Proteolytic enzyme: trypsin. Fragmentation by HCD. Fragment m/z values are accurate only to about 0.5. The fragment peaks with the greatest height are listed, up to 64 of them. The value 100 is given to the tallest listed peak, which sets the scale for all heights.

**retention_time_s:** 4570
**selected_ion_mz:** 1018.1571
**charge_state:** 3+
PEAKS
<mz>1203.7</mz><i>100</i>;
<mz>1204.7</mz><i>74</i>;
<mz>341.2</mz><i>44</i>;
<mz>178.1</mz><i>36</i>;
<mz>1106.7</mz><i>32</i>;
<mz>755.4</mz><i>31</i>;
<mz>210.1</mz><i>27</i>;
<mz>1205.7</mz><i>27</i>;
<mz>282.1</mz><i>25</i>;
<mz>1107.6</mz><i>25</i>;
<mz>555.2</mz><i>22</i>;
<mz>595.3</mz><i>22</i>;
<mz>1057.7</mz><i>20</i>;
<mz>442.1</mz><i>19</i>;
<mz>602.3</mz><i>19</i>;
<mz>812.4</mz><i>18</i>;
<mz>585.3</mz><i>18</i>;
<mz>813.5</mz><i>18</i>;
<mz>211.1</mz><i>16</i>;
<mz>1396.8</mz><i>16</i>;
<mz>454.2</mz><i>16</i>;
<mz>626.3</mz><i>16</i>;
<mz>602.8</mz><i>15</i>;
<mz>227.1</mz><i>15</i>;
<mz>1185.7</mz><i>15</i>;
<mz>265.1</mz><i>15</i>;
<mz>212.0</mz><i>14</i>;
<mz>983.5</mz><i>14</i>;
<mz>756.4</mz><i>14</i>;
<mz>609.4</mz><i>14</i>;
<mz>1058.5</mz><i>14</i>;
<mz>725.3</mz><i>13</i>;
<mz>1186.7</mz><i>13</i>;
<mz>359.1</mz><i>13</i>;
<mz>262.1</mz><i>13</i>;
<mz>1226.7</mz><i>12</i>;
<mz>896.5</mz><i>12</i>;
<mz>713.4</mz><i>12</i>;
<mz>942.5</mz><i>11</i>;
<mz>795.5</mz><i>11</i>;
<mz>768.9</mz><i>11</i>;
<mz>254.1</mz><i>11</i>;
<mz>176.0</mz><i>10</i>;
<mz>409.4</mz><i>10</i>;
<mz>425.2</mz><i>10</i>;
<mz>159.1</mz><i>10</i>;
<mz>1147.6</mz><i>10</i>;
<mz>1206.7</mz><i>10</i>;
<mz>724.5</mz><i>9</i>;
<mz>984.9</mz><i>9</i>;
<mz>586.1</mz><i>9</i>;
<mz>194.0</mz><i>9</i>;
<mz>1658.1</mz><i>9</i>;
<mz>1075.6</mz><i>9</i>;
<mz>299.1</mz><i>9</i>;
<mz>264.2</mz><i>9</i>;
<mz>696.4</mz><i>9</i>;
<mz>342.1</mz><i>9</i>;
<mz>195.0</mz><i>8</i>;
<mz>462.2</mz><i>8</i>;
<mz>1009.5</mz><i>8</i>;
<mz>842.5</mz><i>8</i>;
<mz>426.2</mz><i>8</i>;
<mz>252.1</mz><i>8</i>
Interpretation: [Carbamidomethyl]-SHC[Carbamidomethyl]IAEIDKDAVPENLPPLTADFAEDK 45%; else SH[Carbamidomethyl]C[Carbamidomethyl]IAEIDKDAVPENLPPLTADFAEDK 30%; else another sequence or form 25%
Too few site-determining ions to place the modification firmly.
Peak identities (best match): 262.1 (y2), 462.2 (y4), 609.4 (y5), 724.5 (y6), 795.5 (y7), 896.5 (y8), 1009.5 (y9), 1106.7 (y10), 1203.7 (y11), 602.3 (y11++), 282.1 (b2), 442.1 (b3), 555.2 (b4), 626.3 (b5), 755.4 (b6), 983.5 (b8), 1226.7 (b10), 1396.8 (b12), 1185.7 (y11-H2O), 264.2 (b2-H2O), 254.1 (a2), 756.4 (b6 13C), 1107.6 (y10 13C), 1186.7 (y11-H2O 13C), 1204.7 (y11 13C)